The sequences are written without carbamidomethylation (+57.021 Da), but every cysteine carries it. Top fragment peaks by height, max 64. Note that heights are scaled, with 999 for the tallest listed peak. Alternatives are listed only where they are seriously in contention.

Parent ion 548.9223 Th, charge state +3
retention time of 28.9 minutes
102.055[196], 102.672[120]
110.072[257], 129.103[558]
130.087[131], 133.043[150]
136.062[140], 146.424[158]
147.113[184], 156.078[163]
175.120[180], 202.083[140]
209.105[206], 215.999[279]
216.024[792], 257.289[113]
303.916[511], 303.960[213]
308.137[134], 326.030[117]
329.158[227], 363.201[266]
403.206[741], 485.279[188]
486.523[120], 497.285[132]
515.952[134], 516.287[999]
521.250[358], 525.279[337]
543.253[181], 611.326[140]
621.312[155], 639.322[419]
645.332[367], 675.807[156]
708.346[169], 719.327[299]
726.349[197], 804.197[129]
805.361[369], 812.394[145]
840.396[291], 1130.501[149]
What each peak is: 102.055 -> immonium E, 133.043 -> immonium C(cam), 156.078 -> b3-H2O++, 175.120 -> y1, 202.083 -> internal NS, 329.158 -> b3, 403.206 -> y3, 497.285 -> a5, 516.287 -> y4, 525.279 -> b5, 543.253 -> precursor-NH3+++, 611.326 -> a6, 621.312 -> b6-H2O, 639.322 -> b6, 645.332 -> y5, 708.346 -> b7-H2O, 726.349 -> b7, 805.361 -> y6, 840.396 -> b8
Candidate: DGRPVNSNCEINNR
Match confidence: firm
Competing matches: none
Error: +1.0 ppm
Order not shown by the fragments: D1-R3, P4-V5

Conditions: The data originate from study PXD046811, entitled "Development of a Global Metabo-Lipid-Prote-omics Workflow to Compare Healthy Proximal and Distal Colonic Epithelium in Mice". The sample is from Mus musculus. Recorded for this sample: genotype: wild type; health: healthy. Proteolysis was carried out with trypsin. Fragmentation by HCD; spectra measured on Q Exactive HF-X.